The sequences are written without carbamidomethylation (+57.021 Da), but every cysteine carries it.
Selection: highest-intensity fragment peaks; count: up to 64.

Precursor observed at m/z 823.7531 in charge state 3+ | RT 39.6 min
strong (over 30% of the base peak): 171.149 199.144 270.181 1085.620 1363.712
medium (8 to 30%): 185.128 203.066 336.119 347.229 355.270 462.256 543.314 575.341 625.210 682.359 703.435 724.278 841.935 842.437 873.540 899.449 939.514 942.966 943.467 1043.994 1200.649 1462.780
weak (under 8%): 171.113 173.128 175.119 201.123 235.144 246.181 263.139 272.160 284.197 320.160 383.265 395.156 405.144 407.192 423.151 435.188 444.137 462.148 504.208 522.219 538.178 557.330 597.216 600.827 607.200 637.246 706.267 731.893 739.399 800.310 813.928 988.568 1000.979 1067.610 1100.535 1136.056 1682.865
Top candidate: VVALSDSN[Deamidated]GYVYDPDGIKLDTVK
Estimated probability: 0.98
PTMs: deamidation on N8; Chemical formula: C110H173N25O39; Precursor mass error: +2.1 ppm; Matched intensity: 87%; Bond coverage: 17 of 22; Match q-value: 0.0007; Protein: Glutamate dehydrogenase (Cthe_0374, A3DCD3); Protein positions: 256-278; Observed mass: 2468.237 Da; Order taken from the database: S5-D6, G9-Y10, G16-I17, V22-K23
Interpreted peaks: b2 = 199.144, y10 = 1085.620, b3 = 270.181, a2 = 171.149, y12 = 1363.712, y10^2 = 543.314, y11 = 1200.649, y8 = 873.540, int(AL) = 185.128, y13 = 1462.780, y6 = 703.435, y15^2 isotope = 842.437, y3 = 347.229, y19^2 = 1043.994, y15^2 = 841.935, y17^2 isotope = 943.467, int(N[Deamidated]GY) = 336.119, y5 = 575.341, int(SD) = 203.066, y16^2 = 899.449, y17^2 = 942.966, a4 = 355.270, y12^2 = 682.359, y4 = 462.256, int(N[Deamidated]GYV) = 435.188, y10-18 = 1067.610, int(VAL) = 284.197, int(LS) = 201.123, int(YV-28) = 235.144, int(YV) = 263.139, b4 = 383.265, int(VA) = 171.113, y21^2 = 1136.056, y9 = 988.568, y13^2 = 731.893, int(ALS) = 272.160, int(SN[Deamidated]GY) = 423.151, y11^2 = 600.827, int(GYV) = 320.160, int(LS-28) = 173.128, y20^2 = 1100.535, y2 = 246.181, y15 = 1682.865, y5-18 = 557.330

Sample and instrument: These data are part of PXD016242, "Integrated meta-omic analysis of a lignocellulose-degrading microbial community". A cellulose-degrading, methane-producing microbial consortium (SEM1b) enriched from a biogas reactor was grown on spruce cellulose and sampled over its life cycle at eight time points in triplicate flasks. Metaproteomics, with metatranscriptomics and metabolomics, was used to estimate absolute protein and RNA levels and protein-to-RNA ratios per population over time. Experimental condition: organism: SEM1b microbial consortium (Ruminiclostridium thermocellum, Coprothermobacter proteolyticus, Methanothermobacter thermautotrophicus and others); material: cells from culture; medium: spruce cellulose medium; time: 38 h. Digested with trypsin. Instrument: Q Exactive (fragmentation by HCD).